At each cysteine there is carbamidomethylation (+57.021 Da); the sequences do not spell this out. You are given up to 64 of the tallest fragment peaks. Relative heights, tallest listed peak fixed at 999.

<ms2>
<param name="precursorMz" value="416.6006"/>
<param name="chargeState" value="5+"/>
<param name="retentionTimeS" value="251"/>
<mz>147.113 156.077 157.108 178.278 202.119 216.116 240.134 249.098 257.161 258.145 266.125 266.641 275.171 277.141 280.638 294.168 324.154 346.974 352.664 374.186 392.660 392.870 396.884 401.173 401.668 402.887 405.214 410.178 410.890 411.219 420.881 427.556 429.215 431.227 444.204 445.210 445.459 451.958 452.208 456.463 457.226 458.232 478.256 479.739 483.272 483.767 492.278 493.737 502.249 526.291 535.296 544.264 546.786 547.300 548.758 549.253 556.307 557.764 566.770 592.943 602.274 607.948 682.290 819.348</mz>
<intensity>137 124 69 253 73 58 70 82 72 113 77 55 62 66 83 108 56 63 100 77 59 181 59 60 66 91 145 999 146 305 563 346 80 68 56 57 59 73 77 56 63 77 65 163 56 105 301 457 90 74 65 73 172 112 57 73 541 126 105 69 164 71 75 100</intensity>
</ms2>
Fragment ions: 410.18 b7^2+, 420.88 y11^3+, 602.27 b16^3+, 147.11 y1, 258.15 y2-NH3, 294.17 b2, 352.66 b6^2+, 819.35 b7, 280.64 b4^2+, 266.13 y5-NH3^2+, 257.16 y2-H2O, 431.23 b3, 401.67 b7-NH3^2+, 277.14 b2-NH3, 275.17 y2, 401.17 b7-H2O^2+, 216.12 b3^2+, 444.20 y4-NH3, 324.15 b5^2+
Suggested sequence: HRHESGDSRERPSSGEQK (strong, 90%)
Mods: none | Molecular formula: C81H131N33O32 | Calculated mass: 2077.9638 Da | Mass error: +1.4 ppm | Intensity explained: 35% | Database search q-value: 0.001 | Protein match: Nipped-B-like protein (NIPBL, Q6KC79) | Species: Homo sapiens

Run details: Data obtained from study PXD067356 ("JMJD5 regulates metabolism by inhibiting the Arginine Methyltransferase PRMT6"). The study covers Homo sapiens and Mus musculus. The sample: genotype: JMJD5 wild type. Peptides were generated by digestion with trypsin. Data were collected with HCD fragmentation on Orbitrap Fusion Lumos.